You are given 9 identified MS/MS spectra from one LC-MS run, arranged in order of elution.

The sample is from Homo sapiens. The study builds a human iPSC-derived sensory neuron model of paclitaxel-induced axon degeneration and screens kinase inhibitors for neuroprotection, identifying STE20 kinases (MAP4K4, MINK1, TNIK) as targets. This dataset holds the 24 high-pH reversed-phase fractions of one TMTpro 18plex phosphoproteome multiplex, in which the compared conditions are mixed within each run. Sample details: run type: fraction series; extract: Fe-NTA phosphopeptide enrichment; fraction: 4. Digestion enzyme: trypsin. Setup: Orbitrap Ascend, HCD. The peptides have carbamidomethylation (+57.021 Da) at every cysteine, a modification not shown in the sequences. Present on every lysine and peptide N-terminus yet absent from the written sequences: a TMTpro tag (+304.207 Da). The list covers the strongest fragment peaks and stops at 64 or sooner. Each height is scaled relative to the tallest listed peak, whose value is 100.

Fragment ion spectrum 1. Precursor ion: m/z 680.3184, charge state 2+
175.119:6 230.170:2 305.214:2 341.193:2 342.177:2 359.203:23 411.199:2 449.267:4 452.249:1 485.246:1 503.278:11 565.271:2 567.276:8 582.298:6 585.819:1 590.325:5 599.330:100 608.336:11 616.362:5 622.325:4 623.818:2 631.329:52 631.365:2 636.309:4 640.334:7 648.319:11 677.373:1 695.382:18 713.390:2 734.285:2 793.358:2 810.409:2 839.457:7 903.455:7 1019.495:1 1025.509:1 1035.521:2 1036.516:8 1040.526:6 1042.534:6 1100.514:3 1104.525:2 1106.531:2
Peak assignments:
175.12,y1 +R
359.20,y3 +PS
793.36,y7
452.25,b1 +M[Oxidation]
567.28,b2 +D
341.19,y3-18
342.18,y3-17
485.25,y5-98
582.30,y6-98
695.38,y7-98
810.41,y8-98
503.28,b2-64
616.36,b3-64
903.46,b6-98
631.33,precursor-98(2+)
648.32,precursor-64(2+)
305.21,intact tag
Candidate: M[Oxidation]DLPGS[Phospho]PSR
ID confidence: firm

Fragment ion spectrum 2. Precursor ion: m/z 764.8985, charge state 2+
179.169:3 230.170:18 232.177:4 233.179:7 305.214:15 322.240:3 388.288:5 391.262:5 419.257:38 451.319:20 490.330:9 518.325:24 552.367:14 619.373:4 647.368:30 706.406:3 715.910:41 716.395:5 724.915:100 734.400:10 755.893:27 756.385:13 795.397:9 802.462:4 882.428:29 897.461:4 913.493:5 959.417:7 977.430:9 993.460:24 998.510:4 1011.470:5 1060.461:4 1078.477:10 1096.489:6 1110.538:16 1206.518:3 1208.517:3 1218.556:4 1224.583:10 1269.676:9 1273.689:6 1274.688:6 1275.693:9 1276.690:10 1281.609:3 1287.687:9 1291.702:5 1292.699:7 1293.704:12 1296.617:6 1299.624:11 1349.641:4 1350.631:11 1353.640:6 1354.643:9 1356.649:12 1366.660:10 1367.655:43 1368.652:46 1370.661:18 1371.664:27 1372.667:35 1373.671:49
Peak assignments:
451.32,y1 +K
552.37,y2 +T
795.40,y3 +Y[Phospho]
882.43,y4 +S
1011.47,y5 +E
1110.54,y6 +V
419.26,b1 +N
518.33,b2 +V
647.37,b3 +E
734.40,b4 +S
977.43,b5 +Y[Phospho]
1078.48,b6 +T
993.46,y5-18
716.40,b4-18
959.42,b5-18
1060.46,b6-18
391.26,a1
490.33,a2
619.37,a3
706.41,a4
715.91,precursor-98(2+)
755.89,precursor-18(2+)
756.39,precursor-17(2+)
305.21,intact tag
Candidate: NVESY[Phospho]TK
ID confidence: firm

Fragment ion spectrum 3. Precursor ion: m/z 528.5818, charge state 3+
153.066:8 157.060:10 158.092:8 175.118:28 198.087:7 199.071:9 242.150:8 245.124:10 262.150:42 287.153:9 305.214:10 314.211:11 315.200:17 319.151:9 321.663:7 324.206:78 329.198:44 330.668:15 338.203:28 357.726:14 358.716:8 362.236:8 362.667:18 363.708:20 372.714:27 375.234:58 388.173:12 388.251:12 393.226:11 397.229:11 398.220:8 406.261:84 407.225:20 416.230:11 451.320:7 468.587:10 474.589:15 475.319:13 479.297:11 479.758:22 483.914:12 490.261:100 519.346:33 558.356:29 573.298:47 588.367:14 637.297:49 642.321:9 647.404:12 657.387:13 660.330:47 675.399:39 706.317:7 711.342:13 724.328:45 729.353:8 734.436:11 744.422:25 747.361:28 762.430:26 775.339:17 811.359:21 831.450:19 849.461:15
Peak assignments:
175.12,y1 +R
262.15,y2 +S
375.23,y3 +L
490.26,y4 +D
637.30,y5 +M[Oxidation]
319.15,y5(2+)
724.33,y6 +S
362.67,y6(2+)
811.36,y7 +S
406.26,b1 +T
519.35,b2 +L
158.09,y1-17
245.12,y2-17
573.30,y5-64
287.15,y5-64(2+)
660.33,y6-64
706.32,y6-18
330.67,y6-64(2+)
747.36,y7-64
588.37,b3-98
675.40,b4-98
762.43,b5-98
849.46,b6-98
305.21,intact tag
Candidate: TLS[Phospho]SSSM[Oxidation]DLSR
ID confidence: good
Alternative assignments: TLSS[Phospho]SSM[Oxidation]DLSR (speculative)
Positional isomers that this scan does not fully resolve.

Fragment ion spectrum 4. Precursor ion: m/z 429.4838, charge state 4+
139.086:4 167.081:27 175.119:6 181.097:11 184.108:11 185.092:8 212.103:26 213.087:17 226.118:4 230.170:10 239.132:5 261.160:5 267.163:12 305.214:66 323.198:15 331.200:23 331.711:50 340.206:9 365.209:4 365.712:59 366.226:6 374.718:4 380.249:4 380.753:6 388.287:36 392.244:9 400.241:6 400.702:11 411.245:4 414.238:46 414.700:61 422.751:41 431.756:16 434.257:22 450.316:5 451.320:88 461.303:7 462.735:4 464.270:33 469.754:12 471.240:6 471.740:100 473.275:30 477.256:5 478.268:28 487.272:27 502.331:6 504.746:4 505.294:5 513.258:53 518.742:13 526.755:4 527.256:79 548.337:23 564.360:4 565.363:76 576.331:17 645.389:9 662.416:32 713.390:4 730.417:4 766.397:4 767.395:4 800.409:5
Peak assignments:
451.32,y1 +K
565.36,y2 +N
662.42,y3 +P
331.71,y3(2+)
434.26,b1 +E
505.29,b2 +A
331.20,b3(2+) +R
414.70,b4(2+) +S[Phospho]
527.26,b6(2+) +PQ
548.34,y2-17
645.39,y3-17
323.20,y3-17(2+)
730.42,b4-98
365.71,b4-98(2+)
414.24,b5-98(2+)
478.27,b6-98(2+)
518.74,b6-17(2+)
184.11,int PN-28
212.10,int PN
226.12,int PQ
305.21,intact tag
Candidate: EARS[Phospho]PQPNK
ID confidence: firm

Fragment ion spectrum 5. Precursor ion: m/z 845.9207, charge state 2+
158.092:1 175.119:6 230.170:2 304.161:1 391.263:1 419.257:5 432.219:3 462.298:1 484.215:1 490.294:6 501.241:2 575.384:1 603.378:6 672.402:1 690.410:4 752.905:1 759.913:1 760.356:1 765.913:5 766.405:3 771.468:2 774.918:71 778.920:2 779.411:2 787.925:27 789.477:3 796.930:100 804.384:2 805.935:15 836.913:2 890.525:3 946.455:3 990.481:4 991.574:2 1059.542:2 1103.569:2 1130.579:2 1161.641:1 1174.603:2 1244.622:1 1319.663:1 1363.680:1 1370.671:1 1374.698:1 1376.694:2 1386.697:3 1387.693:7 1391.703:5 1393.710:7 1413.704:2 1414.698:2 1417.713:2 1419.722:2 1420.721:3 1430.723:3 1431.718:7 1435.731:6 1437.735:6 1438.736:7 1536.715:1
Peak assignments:
175.12,y1 +R
304.16,y2 +E
432.22,y3 +Q
419.26,b1 +N
490.29,b2 +A
603.38,b3 +L
690.41,b4 +S
789.48,b5 +V
890.53,b6 +T
991.57,b7 +T
158.09,y1-17
501.24,y4-98
804.38,y7-98
990.48,y9-98
1103.57,y10-98
1174.60,y11-98
672.40,b4-18
771.47,b5-18
1161.64,b9-98
391.26,a1
462.30,a2
575.38,a3
796.93,precursor-98(2+)
836.91,precursor-18(2+)
Candidate: NALSVTTTS[Phospho]QER
ID confidence: good
Alternative assignments: NALSVTTT[Phospho]SQER (speculative)
Positional isomers that this scan does not fully resolve.

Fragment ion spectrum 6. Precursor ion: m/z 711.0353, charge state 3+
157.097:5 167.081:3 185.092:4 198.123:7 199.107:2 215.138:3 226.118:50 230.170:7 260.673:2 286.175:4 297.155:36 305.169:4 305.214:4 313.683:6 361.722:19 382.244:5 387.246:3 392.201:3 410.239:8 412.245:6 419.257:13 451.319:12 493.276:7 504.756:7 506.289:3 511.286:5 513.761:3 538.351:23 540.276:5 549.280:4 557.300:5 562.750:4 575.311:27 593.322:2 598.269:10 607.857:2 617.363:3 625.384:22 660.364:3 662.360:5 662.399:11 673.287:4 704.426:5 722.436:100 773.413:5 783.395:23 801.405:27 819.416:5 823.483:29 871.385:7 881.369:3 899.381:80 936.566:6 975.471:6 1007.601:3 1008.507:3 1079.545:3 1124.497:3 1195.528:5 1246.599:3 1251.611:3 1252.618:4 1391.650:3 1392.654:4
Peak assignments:
451.32,y1 +K
538.35,y2 +S
625.38,y3 +S
722.44,y4 +P
361.72,y4(2+)
823.48,y5 +T
412.25,y5(2+)
936.57,y6 +L
1007.60,y7 +A
419.26,b1 +N
506.29,b2 +S
673.29,b3 +S[Phospho]
899.38,b5 +PE
1124.50,b7 +PQ
1195.53,b8 +A
260.67,y2-18(2+)
704.43,y4-18
607.86,y9-18(2+)
575.31,b3-98
801.41,b5-98
881.37,b5-18
1391.65,b10-18
871.39,a5
157.10,int PS-28
167.08,int PS-18
185.09,int PS
198.12,int PQ-28
199.11,int TP
215.14,int LT
226.12,int PQ
286.18,int ALT
297.16,int PQA
410.24,int PQAL
511.29,int PQALT
305.21,intact tag
1392.65,b10-18+i
Candidate: NSS[Phospho]PEPQALTPSSK
ID confidence: firm

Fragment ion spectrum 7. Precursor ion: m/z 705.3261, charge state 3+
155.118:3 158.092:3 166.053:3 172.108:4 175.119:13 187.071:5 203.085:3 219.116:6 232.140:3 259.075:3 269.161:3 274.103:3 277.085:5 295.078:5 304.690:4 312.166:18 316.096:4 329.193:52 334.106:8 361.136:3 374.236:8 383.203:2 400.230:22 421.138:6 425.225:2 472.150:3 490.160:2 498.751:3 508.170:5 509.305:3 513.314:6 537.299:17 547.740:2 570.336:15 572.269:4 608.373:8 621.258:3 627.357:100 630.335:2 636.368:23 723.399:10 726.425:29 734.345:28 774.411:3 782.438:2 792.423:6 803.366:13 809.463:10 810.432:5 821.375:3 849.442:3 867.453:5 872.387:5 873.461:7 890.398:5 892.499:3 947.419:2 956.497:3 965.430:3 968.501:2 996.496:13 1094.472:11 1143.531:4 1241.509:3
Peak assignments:
175.12,y1 +R
232.14,y2 +G
329.19,y3 +P
400.23,y4 +A
513.31,y5 +L
570.34,y6 +G
627.36,y7 +G
726.43,y8 +V
873.46,y9 +M[Oxidation]
734.35,b3 +S[Phospho]YV
821.38,b4 +S
965.43,b6 +SG
1094.47,b7 +E
1241.51,b8 +M[Oxidation]
158.09,y1-17
312.17,y3-17
383.20,y4-17
809.46,y9-64
956.50,y10-64
537.30,b2-98
636.37,b3-98
723.40,b4-98
803.37,b4-18
810.43,b5-98
890.40,b5-18
867.45,b6-98
947.42,b6-18
996.50,b7-98
1143.53,b8-98
187.07,int GE
259.08,int EM[Oxidation]-18
274.10,int SGE
277.09,int EM[Oxidation]
295.08,int M[Oxidation]M[Oxidation]
316.10,int GEM[Oxidation]-18
334.11,int GEM[Oxidation]
361.14,int SSGE
421.14,int SGEM[Oxidation]
Candidate: S[Phospho]YVSSGEM[Oxidation]M[Oxidation]VGGLAPGR
ID confidence: firm

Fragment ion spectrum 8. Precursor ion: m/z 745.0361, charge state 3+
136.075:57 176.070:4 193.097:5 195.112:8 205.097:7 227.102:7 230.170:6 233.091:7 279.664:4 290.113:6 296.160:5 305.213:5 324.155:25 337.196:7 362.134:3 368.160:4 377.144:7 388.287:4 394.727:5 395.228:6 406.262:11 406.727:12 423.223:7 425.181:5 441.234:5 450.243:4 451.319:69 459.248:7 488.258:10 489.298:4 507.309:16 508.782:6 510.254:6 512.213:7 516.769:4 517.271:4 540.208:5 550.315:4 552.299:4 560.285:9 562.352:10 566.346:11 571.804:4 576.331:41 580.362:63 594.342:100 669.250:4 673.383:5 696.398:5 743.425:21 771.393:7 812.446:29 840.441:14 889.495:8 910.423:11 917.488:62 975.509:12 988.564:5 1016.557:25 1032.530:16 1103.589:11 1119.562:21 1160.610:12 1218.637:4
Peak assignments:
451.32,y1 +K
580.36,y2 +E
743.43,y3 +Y
910.42,y4 +S[Phospho]
406.26,b1 +T
507.31,b2 +T
594.34,b3 +S
917.49,b6 +PPE
1016.56,b7 +V
1103.59,b8 +S
1160.61,b9 +G
562.35,y2-18
812.45,y4-98
406.73,y4-98(2+)
975.51,y5-98
488.26,y5-98(2+)
1032.53,y6-98
516.77,y6-98(2+)
1119.56,y7-98
560.29,y7-98(2+)
1218.64,y8-98
771.39,y11-98(2+)
489.30,b2-18
576.33,b3-18
673.38,b4-18
566.35,a3
889.50,a6
988.56,a7
195.11,int PP
227.10,int PE
324.16,int PPE
423.22,int PPEV
510.25,int PPEVS
136.08,Y immonium
305.21,intact tag
517.27,y6-98(2+)+i
Candidate: TTSPPEVSGYS[Phospho]YEK
ID confidence: firm

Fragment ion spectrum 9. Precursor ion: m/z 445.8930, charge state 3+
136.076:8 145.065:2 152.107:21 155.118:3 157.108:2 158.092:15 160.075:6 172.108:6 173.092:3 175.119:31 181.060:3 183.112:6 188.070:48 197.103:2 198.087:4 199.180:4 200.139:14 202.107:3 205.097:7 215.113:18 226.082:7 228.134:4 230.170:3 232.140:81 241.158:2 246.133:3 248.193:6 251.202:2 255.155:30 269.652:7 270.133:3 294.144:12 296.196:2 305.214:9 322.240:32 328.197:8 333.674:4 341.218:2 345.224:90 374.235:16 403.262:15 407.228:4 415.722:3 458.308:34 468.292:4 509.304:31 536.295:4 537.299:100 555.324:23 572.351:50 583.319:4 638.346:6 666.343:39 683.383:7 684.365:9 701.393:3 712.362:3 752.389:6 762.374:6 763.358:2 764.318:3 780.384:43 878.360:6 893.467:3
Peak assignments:
175.12,y1 +R
232.14,y2 +G
345.22,y3 +L
458.31,y4 +L
572.35,y5 +N
701.39,y6 +E
764.32,b3 +S[Phospho]YE
878.36,b4 +N
157.11,y1-18
158.09,y1-17
215.11,y2-17
328.20,y3-17
555.32,y5-17
683.38,y6-18
684.37,y6-17
537.30,b2-98
666.34,b3-98
780.38,b4-98
893.47,b5-98
200.14,int NL-28
228.13,int NL
341.22,int NLL
136.08,Y immonium
305.21,intact tag
Candidate: S[Phospho]YENLLGR
ID confidence: firm